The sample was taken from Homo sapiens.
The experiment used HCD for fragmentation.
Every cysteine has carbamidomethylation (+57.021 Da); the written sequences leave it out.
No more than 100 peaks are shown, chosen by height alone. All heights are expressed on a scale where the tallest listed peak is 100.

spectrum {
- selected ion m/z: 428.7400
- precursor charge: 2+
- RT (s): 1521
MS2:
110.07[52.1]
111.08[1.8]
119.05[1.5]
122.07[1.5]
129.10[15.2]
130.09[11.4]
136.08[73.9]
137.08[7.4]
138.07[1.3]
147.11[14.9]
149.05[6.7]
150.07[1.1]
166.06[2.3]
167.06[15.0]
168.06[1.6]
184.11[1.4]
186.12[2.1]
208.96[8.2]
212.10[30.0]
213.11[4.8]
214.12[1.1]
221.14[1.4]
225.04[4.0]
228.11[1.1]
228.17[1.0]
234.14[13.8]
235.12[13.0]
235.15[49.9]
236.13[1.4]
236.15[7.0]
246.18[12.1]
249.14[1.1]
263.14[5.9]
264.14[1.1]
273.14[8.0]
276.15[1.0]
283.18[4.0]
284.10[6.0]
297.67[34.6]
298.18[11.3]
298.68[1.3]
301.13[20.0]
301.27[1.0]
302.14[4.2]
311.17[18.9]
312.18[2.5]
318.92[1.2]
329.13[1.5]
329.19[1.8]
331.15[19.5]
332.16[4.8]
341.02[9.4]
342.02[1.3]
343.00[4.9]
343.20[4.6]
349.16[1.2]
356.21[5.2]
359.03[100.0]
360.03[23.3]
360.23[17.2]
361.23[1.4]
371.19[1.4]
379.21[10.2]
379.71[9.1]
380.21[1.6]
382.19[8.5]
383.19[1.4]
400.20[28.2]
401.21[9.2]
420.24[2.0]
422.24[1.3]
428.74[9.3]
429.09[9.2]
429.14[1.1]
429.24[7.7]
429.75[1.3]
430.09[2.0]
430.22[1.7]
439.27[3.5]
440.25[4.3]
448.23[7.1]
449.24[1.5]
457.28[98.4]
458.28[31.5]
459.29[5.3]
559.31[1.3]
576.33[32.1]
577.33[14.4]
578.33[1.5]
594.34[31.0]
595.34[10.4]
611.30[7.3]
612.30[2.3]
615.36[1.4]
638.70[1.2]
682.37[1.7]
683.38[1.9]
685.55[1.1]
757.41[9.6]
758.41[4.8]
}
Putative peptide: VYHPNVK
Estimated confidence: very strong, 99%
Next best: none close
PTMs: none | Elemental formula: C40H61N11O10 | Precursor mass error: +6.0 ppm | Backbone bonds with an ion: 6 of 6 | Organism: Homo sapiens | Order taken from the database: none
Fragment assignments:
ion	m/z
y1 +K	147.11
y2 +V	246.18
y3 +N	360.23
y4 +P	457.28
y5 +H	594.34
y5²⁺	297.67
y6 +Y	757.41
y6²⁺	379.21
b2 +VY	263.14
b3 +H	400.20
b5 +PN	611.30
y1-H2O	129.10
y1-NH3	130.09
y2-H2O	228.17
y3-NH3	343.20
y4-H2O	439.27
y4-NH3	440.25
b3-H2O	382.19
a2	235.15
prec²⁺	428.74
int. PN-CO	184.11
int. NV-CO	186.12
int. PN	212.10
int. NV	214.12
int. HP	235.12
int. YH-CO	273.14
int. YH	301.13
int. PNV	311.17
int. HPN	349.16
int. HPNV	448.23
Imm-H	110.07
Imm-Y	136.08
Imm-H iso1	111.08
Imm-Y iso1	137.08
int. PN iso1	213.11
int. HP iso1	236.13
a2 iso1	236.15
b2 iso1	264.14
y5²⁺ iso1	298.18
y5²⁺ iso2	298.68
int. YH iso1	302.14
int. PNV iso1	312.18
y3 iso1	361.23
y6²⁺ iso1	379.71
y6²⁺ iso2	380.21
b3 iso1	401.21
prec²⁺ iso1	429.24
prec²⁺ iso2	429.75
int. HPNV iso1	449.24
y4 iso1	458.28
y4 iso2	459.29
y5 iso1	595.34
b5 iso1	612.30
y6 iso1	758.41